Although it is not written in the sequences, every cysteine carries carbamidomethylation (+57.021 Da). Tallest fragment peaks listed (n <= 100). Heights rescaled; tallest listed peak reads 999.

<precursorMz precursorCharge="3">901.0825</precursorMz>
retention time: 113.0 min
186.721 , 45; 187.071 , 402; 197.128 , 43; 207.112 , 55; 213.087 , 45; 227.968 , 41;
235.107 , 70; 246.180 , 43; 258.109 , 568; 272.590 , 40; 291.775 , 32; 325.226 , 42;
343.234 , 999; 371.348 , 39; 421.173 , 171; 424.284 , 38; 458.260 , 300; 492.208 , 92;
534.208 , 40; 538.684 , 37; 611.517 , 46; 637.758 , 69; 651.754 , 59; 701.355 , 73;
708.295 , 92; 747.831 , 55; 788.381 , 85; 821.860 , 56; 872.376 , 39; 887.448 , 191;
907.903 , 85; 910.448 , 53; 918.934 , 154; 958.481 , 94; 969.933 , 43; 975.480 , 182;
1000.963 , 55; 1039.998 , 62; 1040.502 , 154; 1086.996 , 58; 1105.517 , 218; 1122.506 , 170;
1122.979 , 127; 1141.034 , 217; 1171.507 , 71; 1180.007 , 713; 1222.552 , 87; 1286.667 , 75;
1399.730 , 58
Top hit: DAAYAMELGADGVLLNTAVSGADDPVK with a calcium ion in place of two protons (+37.947 Da); the site is not settled
Match confidence: probable
Competing matches: nothing close
Protein match: Thiazole synthase (thiG, O31618); Measured neutral mass: 2700.226 Da
Fragment assignments:
187.071 b2
197.128 internal-PV
207.112 internal-AY-28
213.087 internal-DP
235.107 internal-AY
246.180 y2
258.109 b3
325.226 y3-18
343.234 y3
421.173 b4
458.260 y4
492.208 b5
701.355 y7
788.381 y8
887.448 y9
918.934 y19^2
958.481 y10
975.480 y20^2
1039.998 y21^2
1105.517 y22^2
1141.034 y23^2
1222.552 y24^2
1286.667 y13
1399.730 y14

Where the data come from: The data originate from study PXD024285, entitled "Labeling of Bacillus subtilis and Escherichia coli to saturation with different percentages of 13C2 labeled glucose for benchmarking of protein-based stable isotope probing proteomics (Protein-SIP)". Species listed for the study: Escherichia coli and Bacillus subtilis subsp. subtilis 6051-HGW. Proteins were cut into peptides with trypsin. Spectra from Q Exactive Plus, fragmentation method HCD.